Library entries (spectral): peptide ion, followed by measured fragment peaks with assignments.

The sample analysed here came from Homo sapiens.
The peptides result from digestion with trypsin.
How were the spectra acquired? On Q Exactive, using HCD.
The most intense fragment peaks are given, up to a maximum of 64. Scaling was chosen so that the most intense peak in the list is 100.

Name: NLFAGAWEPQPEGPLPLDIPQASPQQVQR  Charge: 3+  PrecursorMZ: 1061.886
101.072 4 Q immonium
115.087 5
120.081 9 F immonium
126.514 4
136.076 4
155.082 4 internal-GP
175.119 7 y1
183.150 10 internal-PL-CO
198.125 4 internal-PQ-CO
200.141 4 a2
211.145 5 internal-PL
226.119 24 internal-PQ
228.135 5 b2
284.124 4 internal-PEG
297.156 7 internal-PQA
303.179 6 y2
326.173 36 internal-PLD
375.203 7 b3
384.189 7 internal-PQAS
402.245 4 y3
411.261 7
439.256 8 internal-LPLD
446.241 4 b4
466.268 5
494.261 9 internal-PEGPL
529.278 4
530.302 3 y4
557.269 6 b6-NH3
561.291 5 y10-NH3++
569.805 33 y10++
574.296 8 b6
593.332 4
691.371 4
719.372 16
720.366 5
755.421 28 y6
760.373 6 b7
788.921 4 y14++
819.431 16
842.450 22 y7
843.440 8
872.389 6 b8-NH3
889.424 16 b8
913.483 20 y8
932.503 9
943.476 4
1035.561 12 y19++
1041.536 6 y9
1044.538 11
1114.528 6 b10
1121.563 7 y10-NH3
1138.599 100 y10
1148.617 9
1157.609 7
1174.589 3
1251.669 8 y11
1340.617 4 b12
1366.674 3
1367.693 5
1398.645 4
1576.862 10 y14
1577.816 6
1607.755 5 b15
1608.759 6 b15 isotope
Est. probability: 99%

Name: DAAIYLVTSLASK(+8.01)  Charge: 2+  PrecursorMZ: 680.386
101.072 4
110.072 7
120.081 12
129.103 4
134.994 3
136.076 16 Y immonium
137.117 5 y1-H2O
147.114 3
155.082 3
155.128 5 y1
157.134 8
159.077 17 a2
173.129 7 internal-VT-CO
175.119 5
183.150 22
185.165 6 internal-LV-CO
187.072 64 b2
187.145 3
199.181 3
201.088 3
201.123 8 internal-VT
211.145 5
213.087 14
213.161 3 internal-LV
242.159 9 y2
249.160 8 internal-IY-CO
258.081 3
258.109 100 b3
277.155 11 internal-IY
280.166 11
298.176 8
313.196 10 y3
314.207 3 internal-LVT
343.199 9 a4
348.194 4 internal-AIY
356.194 4
371.193 18 b4
372.155 13
373.219 16
426.282 7 y4
444.256 19
457.245 6
485.235 7
506.259 3 a5
513.314 11 y5
534.256 5 b5
554.261 8
557.341 19
572.272 5
614.361 22 y6
656.410 20
657.415 21
667.348 5
668.348 6
713.429 26 y7
769.489 6
770.495 9
826.513 25 y8
856.527 14
857.529 22
971.565 3 y9-H2O
989.577 54 y9
1102.655 9 y10
1173.683 3
Est. probability: 99%

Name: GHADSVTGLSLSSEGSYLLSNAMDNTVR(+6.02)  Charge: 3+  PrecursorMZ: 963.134
110.072 7 H immonium
120.082 7
136.076 35 Y immonium
155.082 6
173.129 9 internal-VT-CO
181.139 22 y1
195.088 12 b2
201.124 7 internal-VT
249.160 6
252.180 7
258.109 6
280.209 9 y2
343.124 6
350.110 7
381.256 7 y3
454.219 8 b10-H2O++
495.299 30 y4
507.299 6
508.296 9
543.334 9
549.242 10 b6-H2O
564.283 6
567.248 12 b6
610.330 20 y5
668.296 8 b7
725.324 10 b8
734.331 6 b16-H2O++
741.367 32 y6
812.403 25 y7
816.367 8
821.391 5
838.404 25 b9
875.474 11
875.793 10
907.426 16 b10-H2O
909.419 6 y8-NH3
925.443 17 b10
926.449 50 y8
928.441 7
996.455 11 y9-NH3
1013.481 100 y9
1015.522 18
1016.043 8
1016.509 5 y19-H2O++
1021.507 7
1038.509 10 b11
1072.080 7
1108.544 6 y10-H2O
1109.531 11 y10-NH3
1125.543 10 b12
1126.562 61 y10
1164.599 8
1222.611 5 y11-NH3
1239.652 29 y11
1241.633 6
1344.716 7
1349.714 6
1402.700 11 y12
1403.678 9
1467.637 7
1485.658 8 b16
1489.730 5 y13
1546.726 8
1547.734 10
Est. probability: 99%

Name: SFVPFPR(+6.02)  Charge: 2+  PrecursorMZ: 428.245
110.072 3
120.081 19 F immonium
129.103 2
136.076 8
137.117 2
159.091 2
162.092 3
170.060 3
181.140 10 y1
185.165 2
191.568 2
203.128 3
207.093 4
207.113 87 a2
208.953 9
217.134 9 internal-PF-CO
217.155 3
219.523 2
235.108 57 b2
245.129 6 internal-PF
261.165 18 y2-NH3
261.661 15 y4++
274.604 2
278.193 14 y2
307.698 2
355.308 2
359.027 4
408.234 3 y3-NH3
425.265 4 y3
485.746 2
496.260 2
505.287 4 y4-NH3
521.312 2
522.314 100 y4
579.307 2
603.364 2
621.384 20 y5
721.579 2
Est. probability: 99%

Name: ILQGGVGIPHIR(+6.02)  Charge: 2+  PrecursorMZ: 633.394
101.072 32 Q immonium
104.773 8
110.072 33 H immonium
120.081 21
131.118 15
136.076 17
139.460 9
141.102 12
143.118 13
147.112 13
181.140 23 y1
185.165 19
186.088 15 internal-QG
199.180 62 a2
201.124 10
207.113 10
213.160 10
226.121 10
227.176 22 b2
242.150 19 internal-LQ
251.102 11
260.198 11
268.179 10
297.157 15
382.172 26
384.181 13
511.307 52 y4-NH3
511.802 19 y10-NH3++
528.338 100 y4
543.690 12
635.333 10
650.243 11
698.441 47 y6
718.313 11
808.427 12
854.529 25 y8
875.459 13
911.553 82 y9
912.545 29
953.245 12
1024.584 12
1039.601 42 y10
1137.310 11
Est. probability: 99%